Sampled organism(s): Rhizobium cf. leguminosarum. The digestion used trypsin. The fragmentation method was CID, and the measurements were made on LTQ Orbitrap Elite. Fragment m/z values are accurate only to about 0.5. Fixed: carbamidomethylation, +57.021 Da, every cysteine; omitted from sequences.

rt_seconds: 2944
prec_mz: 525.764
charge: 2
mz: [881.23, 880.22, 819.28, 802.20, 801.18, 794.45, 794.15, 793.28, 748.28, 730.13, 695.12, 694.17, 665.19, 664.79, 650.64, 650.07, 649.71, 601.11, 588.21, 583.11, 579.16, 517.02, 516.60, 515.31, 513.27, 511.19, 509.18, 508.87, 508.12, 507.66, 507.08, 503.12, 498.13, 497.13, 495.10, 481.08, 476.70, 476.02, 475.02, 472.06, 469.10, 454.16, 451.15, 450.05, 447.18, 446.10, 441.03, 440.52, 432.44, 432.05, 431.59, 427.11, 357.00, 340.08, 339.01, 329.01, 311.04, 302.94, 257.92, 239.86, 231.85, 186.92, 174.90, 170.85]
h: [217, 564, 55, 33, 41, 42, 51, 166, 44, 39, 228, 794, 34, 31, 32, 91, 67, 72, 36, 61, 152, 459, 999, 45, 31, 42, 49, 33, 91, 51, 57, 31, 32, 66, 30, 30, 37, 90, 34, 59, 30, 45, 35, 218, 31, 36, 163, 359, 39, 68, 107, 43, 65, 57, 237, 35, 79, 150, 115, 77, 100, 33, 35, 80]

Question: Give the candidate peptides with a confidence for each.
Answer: GLSVDEFAGR (confidence 99%)

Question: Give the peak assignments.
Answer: b2 170.85; y1 174.90; y2 231.85; b3-H2O 239.86; b3 257.92; y3 302.94; a4 329.01; b4-H2O 339.01; b4 357.00; y8-H2O 2+ 431.59; y8 2+ 440.52; y4 450.05; y4 isotope 451.15; b5 472.06; parent-H2O 2+ 516.60; y5 579.16; b6-H2O 583.11; b6 601.11; y6 694.17; y6 isotope 695.12; b7-H2O 730.13; b7 748.28; y7 793.28; y7 isotope 794.15; b8-H2O 801.18; b8 819.28; y8 880.22; y8 isotope 881.23

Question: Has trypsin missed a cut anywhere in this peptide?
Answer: No missed cleavages.

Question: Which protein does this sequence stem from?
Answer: Methylmalonyl-CoA mutase (ELH90_37265, A0A7M3DIP4, Rhizobium leguminosarum), residues 262 to 271; number of other genes with the same peptide: 6.

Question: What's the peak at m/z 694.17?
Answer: At m/z 694.17 the ion is y6, which denotes the last 6 residues (DEFAGR), charge 1+.

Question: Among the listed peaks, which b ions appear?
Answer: b2, b3, b4, b5, b6, b7 and b8.